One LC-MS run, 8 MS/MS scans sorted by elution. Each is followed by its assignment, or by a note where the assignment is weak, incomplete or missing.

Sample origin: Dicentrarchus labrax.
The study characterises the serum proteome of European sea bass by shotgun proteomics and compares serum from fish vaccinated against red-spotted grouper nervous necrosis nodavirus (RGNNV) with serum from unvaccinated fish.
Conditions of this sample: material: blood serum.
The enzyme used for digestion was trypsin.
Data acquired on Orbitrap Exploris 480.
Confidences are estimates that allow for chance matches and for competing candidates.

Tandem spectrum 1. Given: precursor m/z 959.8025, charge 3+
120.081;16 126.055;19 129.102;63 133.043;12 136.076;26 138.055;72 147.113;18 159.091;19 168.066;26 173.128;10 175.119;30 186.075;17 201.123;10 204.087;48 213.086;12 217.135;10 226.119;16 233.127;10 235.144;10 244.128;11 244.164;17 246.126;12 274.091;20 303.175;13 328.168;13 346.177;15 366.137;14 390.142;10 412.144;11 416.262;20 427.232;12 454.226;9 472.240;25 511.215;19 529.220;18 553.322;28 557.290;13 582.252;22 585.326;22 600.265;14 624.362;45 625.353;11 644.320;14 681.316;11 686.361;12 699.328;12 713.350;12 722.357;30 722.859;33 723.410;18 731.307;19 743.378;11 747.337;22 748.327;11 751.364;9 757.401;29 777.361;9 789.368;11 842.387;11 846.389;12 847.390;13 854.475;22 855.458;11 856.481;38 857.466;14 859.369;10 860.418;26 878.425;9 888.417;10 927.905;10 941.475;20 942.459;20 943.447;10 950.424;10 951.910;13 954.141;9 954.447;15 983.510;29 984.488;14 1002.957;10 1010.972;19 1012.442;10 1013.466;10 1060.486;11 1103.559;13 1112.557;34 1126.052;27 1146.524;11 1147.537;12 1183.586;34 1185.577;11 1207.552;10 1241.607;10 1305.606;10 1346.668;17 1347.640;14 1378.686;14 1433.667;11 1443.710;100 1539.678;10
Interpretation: LDKDLTAVSTNM[+15.9949]QPYAEEMVAHLQR via the M+1 peak
Probability correct: 99%
Modified residues: oxidation on M12; Bonds covered: 16 of 24; Stretches of unproven order: L1-D4, S9-Q13, M19-V20
Fragment annotation: 136.076 [Y immonium], 175.119 [y1], 201.123 [a2], 303.175 [y2], 390.142 [int NM[+15.9949]Q], 416.262 [y3], 454.226 [b4-H2O], 472.240 [b4], 553.322 [y4], 585.326 [b5], 624.362 [y5], 644.320 [b12-H2O 2+], 686.361 [b6], 713.350 [y12-H2O 2+], 722.357 [y12 2+], 722.859 [y12 2+ isotope], 757.401 [b7], 854.475 [y7], 856.481 [b8], 983.510 [y8], 1002.957 [b18-H2O 2+], 1010.972 [y17 2+], 1060.486 [y18 2+], 1112.557 [y9], 1146.524 [y20 2+], 1183.586 [y10], 1346.668 [y11], 1433.667 [b13], 1443.710 [y12]

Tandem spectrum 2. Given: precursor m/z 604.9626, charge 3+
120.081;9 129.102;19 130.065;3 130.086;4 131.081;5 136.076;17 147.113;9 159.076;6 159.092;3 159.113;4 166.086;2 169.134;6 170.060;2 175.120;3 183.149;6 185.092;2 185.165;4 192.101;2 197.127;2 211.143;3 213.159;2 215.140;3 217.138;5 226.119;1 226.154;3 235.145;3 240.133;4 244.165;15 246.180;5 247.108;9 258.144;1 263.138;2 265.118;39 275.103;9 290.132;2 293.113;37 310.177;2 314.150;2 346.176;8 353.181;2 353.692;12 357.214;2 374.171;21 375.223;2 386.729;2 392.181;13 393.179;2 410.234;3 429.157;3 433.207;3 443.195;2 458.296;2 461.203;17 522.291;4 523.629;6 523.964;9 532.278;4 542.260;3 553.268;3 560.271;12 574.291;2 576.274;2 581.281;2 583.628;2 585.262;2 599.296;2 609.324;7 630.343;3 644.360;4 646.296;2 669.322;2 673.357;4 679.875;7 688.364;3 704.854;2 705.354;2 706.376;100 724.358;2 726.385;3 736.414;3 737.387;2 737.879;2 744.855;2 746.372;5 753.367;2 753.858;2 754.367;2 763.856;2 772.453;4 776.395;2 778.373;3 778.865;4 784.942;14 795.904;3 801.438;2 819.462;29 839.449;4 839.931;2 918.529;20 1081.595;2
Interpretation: ASVM[+15.9949]ADIDALKADITPK with a calcium ion in place of two protons (+37.947 Da); the site is not settled
Probability correct: 40%
Fragment annotation: 129.102 [y1-H2O], 130.086 [y1-NH3], 131.081 [a2], 147.113 [y1], 159.076 [b2], 226.154 [y2-H2O], 240.133 [b3-H2O], 244.165 [y2], 258.144 [b3], 386.729 [y7 2+], 458.296 [y4], 581.281 [y16 3+], 583.628 [precursor-CH4SO 3+], 585.262 [b11 2+], 644.360 [y6], 704.854 [y13 2+], 705.354 [y13 2+ isotope], 746.372 [y14-CH4SO 2+], 772.453 [y7], 778.373 [y14 2+]

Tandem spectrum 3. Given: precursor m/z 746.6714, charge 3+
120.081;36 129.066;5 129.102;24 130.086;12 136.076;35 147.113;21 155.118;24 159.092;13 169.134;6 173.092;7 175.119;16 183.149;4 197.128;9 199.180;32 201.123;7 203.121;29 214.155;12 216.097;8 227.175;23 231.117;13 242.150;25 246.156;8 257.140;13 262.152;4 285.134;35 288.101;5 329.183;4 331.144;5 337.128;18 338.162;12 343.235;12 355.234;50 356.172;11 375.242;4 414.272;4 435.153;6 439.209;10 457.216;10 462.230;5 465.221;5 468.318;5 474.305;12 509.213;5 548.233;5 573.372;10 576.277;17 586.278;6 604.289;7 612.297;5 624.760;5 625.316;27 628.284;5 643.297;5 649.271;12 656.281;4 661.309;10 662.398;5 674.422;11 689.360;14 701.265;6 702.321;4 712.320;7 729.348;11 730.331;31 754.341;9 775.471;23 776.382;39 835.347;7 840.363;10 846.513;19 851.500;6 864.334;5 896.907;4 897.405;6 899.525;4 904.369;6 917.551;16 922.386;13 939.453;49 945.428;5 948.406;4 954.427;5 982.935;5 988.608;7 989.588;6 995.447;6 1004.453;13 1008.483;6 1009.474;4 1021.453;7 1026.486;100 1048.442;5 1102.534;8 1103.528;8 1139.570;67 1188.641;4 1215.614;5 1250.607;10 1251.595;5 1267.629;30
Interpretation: VMTNIGDGYDSNTGIFTAPVK, carrying a calcium ion in place of two protons (+37.947 Da) at an undetermined site
Probability correct: 40%
Fragment annotation: 120.081 [F immonium], 129.102 [y1-H2O], 130.086 [y1-NH3], 136.076 [Y immonium], 147.113 [y1], 203.121 [a2], 231.117 [b2], 343.235 [y3], 414.272 [y4], 775.471 [y7], 840.363 [y16 2+], 896.907 [y17 2+], 897.405 [y17 2+ isotope], 995.447 [y19-H2O 2+], 1004.453 [y19 2+]

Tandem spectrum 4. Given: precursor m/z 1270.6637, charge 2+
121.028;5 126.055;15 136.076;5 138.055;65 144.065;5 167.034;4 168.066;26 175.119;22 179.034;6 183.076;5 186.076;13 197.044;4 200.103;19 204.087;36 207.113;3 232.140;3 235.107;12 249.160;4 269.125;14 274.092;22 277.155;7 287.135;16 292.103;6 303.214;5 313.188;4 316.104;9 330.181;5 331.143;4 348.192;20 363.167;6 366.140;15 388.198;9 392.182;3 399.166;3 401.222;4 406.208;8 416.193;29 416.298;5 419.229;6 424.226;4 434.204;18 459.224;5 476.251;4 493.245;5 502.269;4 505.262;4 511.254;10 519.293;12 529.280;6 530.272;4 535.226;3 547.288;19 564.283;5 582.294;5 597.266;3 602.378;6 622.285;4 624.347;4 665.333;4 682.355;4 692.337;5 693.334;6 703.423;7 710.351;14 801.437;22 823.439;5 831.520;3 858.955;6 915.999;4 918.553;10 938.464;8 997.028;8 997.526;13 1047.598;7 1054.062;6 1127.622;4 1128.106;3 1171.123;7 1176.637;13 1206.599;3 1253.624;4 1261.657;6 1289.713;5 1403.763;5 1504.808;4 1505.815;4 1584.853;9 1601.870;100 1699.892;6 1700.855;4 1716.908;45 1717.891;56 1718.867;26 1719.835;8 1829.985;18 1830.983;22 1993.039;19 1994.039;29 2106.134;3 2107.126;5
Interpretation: AQSFIYIDPTNIEESKTWLKR via the M+1 peak
Probability correct: 99%
Modified residues: none; Bonds covered: 19 of 20; Stretches of unproven order: A1-Q2
Fragment annotation: 136.076 [Y immonium], 175.119 [y1], 183.076 [b2-NH3], 200.103 [b2], 207.113 [int SF-CO], 235.107 [int SF], 249.160 [int IY-CO], 269.125 [b3-H2O], 277.155 [int IY], 287.135 [b3], 303.214 [y2], 330.181 [int SFI-H2O], 348.192 [int SFI], 363.167 [int QSF], 392.182 [int YID], 406.208 [a4], 416.193 [b4-H2O], 416.298 [y3], 424.226 [int FIY], 434.204 [b4], 476.251 [int QSFI], 505.262 [int IYID], 511.254 [int SFIY], 519.293 [a5], 529.280 [b5-H2O], 547.288 [b5], 602.378 [y4], 682.355 [a6], 692.337 [b6-H2O], 703.423 [y5], 710.351 [b6], 801.437 [y13 2+], 823.439 [b7], 831.520 [y6], 858.955 [y14 2+], 918.553 [y7], 938.464 [b8], 997.028 [y16 2+], 997.526 [y16 2+ isotope], 1047.598 [y8], 1176.637 [y9], 1261.657 [precursor-NH3 2+], 1289.713 [y10], 1403.763 [y11], 1504.808 [y12], 1505.815 [y12 isotope], 1584.853 [y13-NH3], 1601.870 [y13], 1829.985 [y15], 1830.983 [y15 isotope], 1993.039 [y16], 1994.039 [y16 isotope], 2106.134 [y17], 2107.126 [y17 isotope]

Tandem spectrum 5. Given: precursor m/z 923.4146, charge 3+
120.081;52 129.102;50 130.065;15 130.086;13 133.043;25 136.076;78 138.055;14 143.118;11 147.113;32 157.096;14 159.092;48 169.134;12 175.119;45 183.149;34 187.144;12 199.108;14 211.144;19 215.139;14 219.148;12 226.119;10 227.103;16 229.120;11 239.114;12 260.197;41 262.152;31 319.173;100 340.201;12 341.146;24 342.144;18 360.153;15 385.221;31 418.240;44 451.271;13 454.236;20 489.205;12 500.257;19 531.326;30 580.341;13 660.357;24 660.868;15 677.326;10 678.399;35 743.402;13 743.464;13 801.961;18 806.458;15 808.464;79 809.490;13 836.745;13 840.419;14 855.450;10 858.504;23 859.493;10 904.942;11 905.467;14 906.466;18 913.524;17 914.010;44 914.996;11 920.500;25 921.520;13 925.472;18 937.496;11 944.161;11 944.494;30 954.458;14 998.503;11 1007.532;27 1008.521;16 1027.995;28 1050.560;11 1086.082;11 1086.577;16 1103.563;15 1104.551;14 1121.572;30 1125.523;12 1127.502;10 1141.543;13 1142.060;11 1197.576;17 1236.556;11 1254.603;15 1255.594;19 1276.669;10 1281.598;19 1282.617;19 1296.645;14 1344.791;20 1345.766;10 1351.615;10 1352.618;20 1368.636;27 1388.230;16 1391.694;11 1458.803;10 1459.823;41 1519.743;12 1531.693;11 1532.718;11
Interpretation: SGNTFGIDDTVEYSC[+57.0215]NSNQFLVGSR via the M+1 peak
Probability correct: 99%
Modified residues: carbamidomethylation on C15; Bonds covered: 15 of 24; Protein's organism: Dicentrarchus labrax; Stretches of unproven order: S1-T4, F5-I7, D8-E12
Fragment annotation: 120.081 [F immonium], 133.043 [C(cam) immonium], 136.076 [Y immonium], 175.119 [y1], 262.152 [y2], 319.173 [y3], 342.144 [b4-H2O], 360.153 [b4], 418.240 [y4], 489.205 [b5-H2O], 531.326 [y5], 677.326 [b7], 678.399 [y6], 806.458 [y7], 920.500 [y8], 1007.532 [y9], 1103.563 [y10-H2O], 1104.551 [y10-NH3], 1121.572 [y10], 1236.556 [b12], 1281.598 [y11], 1351.615 [y12-NH3], 1352.618 [y12-NH3 isotope], 1368.636 [y12], 1531.693 [y13]

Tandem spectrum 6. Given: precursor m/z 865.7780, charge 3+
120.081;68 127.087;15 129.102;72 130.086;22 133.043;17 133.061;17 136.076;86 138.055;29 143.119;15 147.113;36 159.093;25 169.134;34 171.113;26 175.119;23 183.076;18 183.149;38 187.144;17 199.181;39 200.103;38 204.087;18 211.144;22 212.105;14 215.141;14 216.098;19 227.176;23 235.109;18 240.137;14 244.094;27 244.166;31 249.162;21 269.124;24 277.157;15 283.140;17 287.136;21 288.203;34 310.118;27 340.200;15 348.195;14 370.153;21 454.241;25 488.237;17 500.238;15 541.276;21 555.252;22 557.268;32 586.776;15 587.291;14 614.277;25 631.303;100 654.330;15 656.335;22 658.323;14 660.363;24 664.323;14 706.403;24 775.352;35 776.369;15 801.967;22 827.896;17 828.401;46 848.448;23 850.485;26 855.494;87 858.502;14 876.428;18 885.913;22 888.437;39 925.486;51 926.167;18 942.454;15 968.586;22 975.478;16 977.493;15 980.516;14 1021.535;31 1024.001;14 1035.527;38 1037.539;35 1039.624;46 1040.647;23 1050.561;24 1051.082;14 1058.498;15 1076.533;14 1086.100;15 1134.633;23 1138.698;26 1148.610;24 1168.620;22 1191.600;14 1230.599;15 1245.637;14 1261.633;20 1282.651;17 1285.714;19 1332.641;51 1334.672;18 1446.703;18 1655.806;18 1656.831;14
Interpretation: no confident match

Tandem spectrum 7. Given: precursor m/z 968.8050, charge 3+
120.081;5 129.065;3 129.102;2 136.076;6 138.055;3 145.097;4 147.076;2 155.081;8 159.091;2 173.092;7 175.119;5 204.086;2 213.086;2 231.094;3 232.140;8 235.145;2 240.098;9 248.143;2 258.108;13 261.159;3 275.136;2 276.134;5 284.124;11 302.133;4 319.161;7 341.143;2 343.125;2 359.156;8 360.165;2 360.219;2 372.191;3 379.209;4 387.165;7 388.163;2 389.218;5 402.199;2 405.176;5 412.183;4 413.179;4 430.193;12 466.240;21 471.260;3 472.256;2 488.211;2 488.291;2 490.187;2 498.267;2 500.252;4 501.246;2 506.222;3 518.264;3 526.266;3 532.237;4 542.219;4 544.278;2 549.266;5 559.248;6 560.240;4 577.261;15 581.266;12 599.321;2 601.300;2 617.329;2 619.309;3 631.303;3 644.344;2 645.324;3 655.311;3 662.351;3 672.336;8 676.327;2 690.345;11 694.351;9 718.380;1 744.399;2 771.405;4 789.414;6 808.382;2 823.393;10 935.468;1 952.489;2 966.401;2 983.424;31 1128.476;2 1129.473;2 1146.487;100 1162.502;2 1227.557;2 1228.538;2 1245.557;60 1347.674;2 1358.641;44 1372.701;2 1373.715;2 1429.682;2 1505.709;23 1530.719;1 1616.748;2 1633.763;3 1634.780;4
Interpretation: RYAEENNGINVLTGPIFDYNYDGLR via the M+1 peak
Probability correct: 60%
Fragment annotation: 120.081 [F immonium], 136.076 [Y immonium], 175.119 [y1], 581.266 [b10 2+], 1429.682 [y12], 1530.719 [y13]

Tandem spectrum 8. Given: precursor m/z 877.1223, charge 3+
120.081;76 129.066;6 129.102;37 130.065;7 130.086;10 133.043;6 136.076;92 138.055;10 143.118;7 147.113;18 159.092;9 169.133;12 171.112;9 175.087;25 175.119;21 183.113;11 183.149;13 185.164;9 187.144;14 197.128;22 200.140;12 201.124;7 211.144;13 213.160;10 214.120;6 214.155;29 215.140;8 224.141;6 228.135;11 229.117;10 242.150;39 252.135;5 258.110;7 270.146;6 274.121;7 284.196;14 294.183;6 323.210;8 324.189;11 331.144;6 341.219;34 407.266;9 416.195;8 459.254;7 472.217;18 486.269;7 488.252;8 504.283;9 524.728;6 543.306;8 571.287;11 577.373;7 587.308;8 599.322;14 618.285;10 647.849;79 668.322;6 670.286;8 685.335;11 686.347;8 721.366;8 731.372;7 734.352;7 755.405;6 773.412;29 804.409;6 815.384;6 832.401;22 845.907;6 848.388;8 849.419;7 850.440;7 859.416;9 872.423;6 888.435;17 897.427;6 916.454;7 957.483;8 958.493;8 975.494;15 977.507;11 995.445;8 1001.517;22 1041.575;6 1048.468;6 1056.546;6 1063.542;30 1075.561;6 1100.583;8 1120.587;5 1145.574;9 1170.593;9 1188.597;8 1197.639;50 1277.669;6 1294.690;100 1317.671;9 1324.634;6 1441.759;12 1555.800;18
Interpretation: QLVYPTAW[+15.9949]VNFPPVLDSVQFHR
Probability correct: 65%
Alternatives: QLVYP[+15.9949]TAWVNFPPVLDSVQFHR [5%]
The site of the modification is ambiguous.
Fragment annotation for the first candidate: 120.081 [F immonium], 136.076 [Y immonium], 159.092 [W immonium], 169.133 [int PV-CO], 175.119 [y1], 185.164 [int LV-CO], 197.128 [int PV], 200.140 [int VQ-CO], 201.124 [int LD-CO], 213.160 [int LV], 214.120 [int VN], 214.155 [a2], 224.141 [b2-H2O], 228.135 [int VQ], 229.117 [int LD], 242.150 [b2], 252.135 [int PTA-H2O], 270.146 [int PTA], 274.121 [int AW[+15.9949]], 294.183 [int PPV], 323.210 [b3-H2O], 324.189 [b3-NH3], 341.219 [b3], 407.266 [int PPVL], 416.195 [int W[+15.9949]VN], 472.217 [int PTAW[+15.9949]], 486.269 [b4-H2O], 504.283 [b4], 571.287 [int PTAW[+15.9949]V], 587.308 [y4], 599.322 [y10 2+], 647.849 [y11 2+], 685.335 [int PTAW[+15.9949]VN], 755.405 [b7-H2O], 773.412 [b7], 888.435 [y7], 957.483 [b8-H2O], 958.493 [b8-H2O isotope], 975.494 [b8], 1001.517 [y8], 1056.546 [b9-H2O], 1063.542 [y18 2+], 1100.583 [y9], 1170.593 [b10-H2O], 1188.597 [b10], 1197.639 [y10], 1277.669 [y11-NH3], 1294.690 [y11], 1317.671 [b11-H2O], 1441.759 [y12], 1555.800 [y13]